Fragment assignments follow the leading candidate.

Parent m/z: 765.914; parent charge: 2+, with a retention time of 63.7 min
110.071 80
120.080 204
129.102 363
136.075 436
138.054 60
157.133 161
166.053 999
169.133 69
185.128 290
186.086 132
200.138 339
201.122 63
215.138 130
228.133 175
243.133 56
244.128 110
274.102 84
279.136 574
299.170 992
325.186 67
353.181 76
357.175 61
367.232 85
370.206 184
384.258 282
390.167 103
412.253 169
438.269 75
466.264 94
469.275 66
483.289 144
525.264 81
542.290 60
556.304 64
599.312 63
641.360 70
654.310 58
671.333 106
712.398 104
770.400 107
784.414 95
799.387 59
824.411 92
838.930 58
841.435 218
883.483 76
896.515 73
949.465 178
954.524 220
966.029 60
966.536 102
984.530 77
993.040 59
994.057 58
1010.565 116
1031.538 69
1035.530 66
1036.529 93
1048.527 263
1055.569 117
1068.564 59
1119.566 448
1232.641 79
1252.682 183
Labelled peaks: 166.05: y1; 279.14: y2; 949.47: y8; 1048.53: y9; 1119.57: y10; 1232.64: y11; 185.13: b2; 299.17: b3; 412.25: b4; 483.29: b5; 896.52: b9; 1010.57: b10; 1252.68: b12; 215.14: y2-CH4SO; 390.17: y3-H2O; 984.53: y9-CH4SO; 1055.57: y10-CH4SO; 466.26: b5-NH3; 157.13: a2; 384.26: a4; 186.09: internal AN; 200.14: internal KA; 228.13: internal NI; 243.13: internal LE; 244.13: internal DK; 357.18: internal NLE; 370.21: internal ANIA
Likeliest peptide: LANIAVDKANLEIM(ox)
Probability: 99%
Not ruled out: none close
Theoretical neutral mass: 1529.8123 Da
Share of listed intensity explained: 63%
Bond coverage: 9 of 13
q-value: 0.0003
Taxon: Homo sapiens

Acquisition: The specimen is from Homo sapiens. Enzyme: none (no digestion step). Spectra from LTQ Orbitrap, fragmentation method HCD.